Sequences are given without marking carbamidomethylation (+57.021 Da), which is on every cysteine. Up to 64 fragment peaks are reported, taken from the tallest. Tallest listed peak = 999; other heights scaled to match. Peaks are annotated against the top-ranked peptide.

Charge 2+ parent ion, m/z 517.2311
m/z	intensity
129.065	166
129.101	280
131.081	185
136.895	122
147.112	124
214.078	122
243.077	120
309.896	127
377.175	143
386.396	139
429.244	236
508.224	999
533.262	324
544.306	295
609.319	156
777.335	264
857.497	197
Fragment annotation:
mz,ion
377.175,y3
508.224,precursor-H2O 2+
533.262,y5
777.335,y7
Match: QQDEGVSDR - fairly confident, 90%
Molecular formula: C39H64N14O19 | Precursor mass error: +0.4 ppm | Share of listed intensity explained: 43% | From protein: Large ribosomal subunit protein eL27 (rpl-27, P91914) | Residues: 28-36 | Organism: Caenorhabditis elegans

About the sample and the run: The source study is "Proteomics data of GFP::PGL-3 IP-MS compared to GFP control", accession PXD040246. The sample is from Caenorhabditis elegans. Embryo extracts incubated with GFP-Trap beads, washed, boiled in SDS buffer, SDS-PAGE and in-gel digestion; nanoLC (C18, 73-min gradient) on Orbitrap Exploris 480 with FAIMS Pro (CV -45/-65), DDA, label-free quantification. Recorded for this sample: material: embryos; treatment: heat stress (26 °C); extract: GFP-Trap immunoprecipitation. The enzyme used for digestion was trypsin. Acquisition details: instrument Orbitrap Exploris 480, fragmentation HCD.